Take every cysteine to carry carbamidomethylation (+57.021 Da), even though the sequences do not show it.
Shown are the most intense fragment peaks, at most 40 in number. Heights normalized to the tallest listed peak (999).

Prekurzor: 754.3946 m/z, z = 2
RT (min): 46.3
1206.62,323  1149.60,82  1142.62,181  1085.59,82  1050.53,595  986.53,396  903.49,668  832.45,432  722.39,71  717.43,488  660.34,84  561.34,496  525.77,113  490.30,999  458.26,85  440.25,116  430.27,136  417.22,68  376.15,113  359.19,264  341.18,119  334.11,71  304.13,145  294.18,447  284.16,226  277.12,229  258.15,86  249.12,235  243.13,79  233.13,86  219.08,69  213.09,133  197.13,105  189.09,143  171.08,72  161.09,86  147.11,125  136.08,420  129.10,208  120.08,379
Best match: TSLGVM(ox)ADGVAPVFK
Confidence: secure
Next best: nothing close
Molecular formula: C67H110N16O21S; Calculated monoisotopic mass: 1506.7752 Da; Precursor mass error: -0.4 ppm; Bonds covered: 11 of 14; Taxon: Homo sapiens; Order not fixed by the main ion series: T1-S2, G9-V10, P12-V13
Interpreted peaks:
120.08,F immonium
129.10,y1-H2O
147.11,y1
161.09,a2
171.08,b2-H2O
189.09,b2
197.13,int(PV)
219.08,int(M(ox)A)
258.15,int(SLG)
284.16,b3-H2O
294.18,y2
304.13,int(GVM(ox))
334.11,int(M(ox)AD)
341.18,b4-H2O
359.19,b4
417.22,int(LGVM(ox))
430.27,a5
440.25,b5-H2O
458.26,b5
490.30,y4
525.77,y10(2+)
561.34,y5
717.43,y7
832.45,y8
903.49,y9
986.53,y10-CH4SO
1050.53,y10
1142.62,y12-CH4SO
1149.60,y11
1206.62,y12

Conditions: The sample was obtained from Homo sapiens. Spectra were acquired by HCD fragmentation.